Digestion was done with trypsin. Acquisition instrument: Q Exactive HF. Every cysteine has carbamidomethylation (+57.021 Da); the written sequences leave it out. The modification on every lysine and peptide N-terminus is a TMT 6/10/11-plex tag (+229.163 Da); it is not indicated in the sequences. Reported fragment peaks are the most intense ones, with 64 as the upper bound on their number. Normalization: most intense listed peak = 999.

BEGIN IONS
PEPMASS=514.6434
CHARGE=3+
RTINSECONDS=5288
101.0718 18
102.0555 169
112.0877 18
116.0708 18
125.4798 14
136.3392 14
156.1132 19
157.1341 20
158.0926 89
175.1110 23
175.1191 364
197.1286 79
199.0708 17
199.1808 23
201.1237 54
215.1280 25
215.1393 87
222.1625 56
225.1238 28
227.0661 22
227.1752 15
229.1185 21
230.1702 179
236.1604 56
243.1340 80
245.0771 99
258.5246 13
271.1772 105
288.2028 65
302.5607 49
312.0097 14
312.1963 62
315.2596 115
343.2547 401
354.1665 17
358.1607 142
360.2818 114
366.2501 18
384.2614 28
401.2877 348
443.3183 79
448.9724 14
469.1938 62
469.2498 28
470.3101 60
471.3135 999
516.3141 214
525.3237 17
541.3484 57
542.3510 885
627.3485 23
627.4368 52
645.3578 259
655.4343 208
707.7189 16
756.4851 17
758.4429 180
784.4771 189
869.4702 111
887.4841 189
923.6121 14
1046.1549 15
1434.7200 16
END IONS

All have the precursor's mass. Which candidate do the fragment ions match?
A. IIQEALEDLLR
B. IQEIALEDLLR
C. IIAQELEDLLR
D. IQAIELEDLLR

Answer: D
Matched b and y ions per candidate: 8 for A, 9 for B, 10 for C and 12 for D.

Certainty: near certain, 99%
Peak assignments: 101.07 = immonium Q, 102.06 = immonium E, 112.09 = immonium R-17, 158.09 = y1-17, 175.12 = y1, 199.18 = int LL-28, 201.12 = int DL-28, 215.14 = int IE-28, 225.12 = int IE-18, 227.07 = int ED-18, 227.18 = int LL, 229.12 = int DL, 230.17 = tag ion, 243.13 = int IE, 245.08 = int ED, 271.18 = y2-17, 288.20 = y2, 315.26 = a1, 343.25 = b1, 358.16 = int LED, 384.26 = y3-17, 401.29 = y3, 443.32 = a2, 471.31 = b2, 516.31 = y4, 525.32 = b3-17, 542.35 = b3, 627.35 = y5-18, 627.44 = a4, 645.36 = y5, 655.43 = b4, 756.49 = a5, 758.44 = y6, 784.48 = b5, 869.47 = y7-18, 887.48 = y7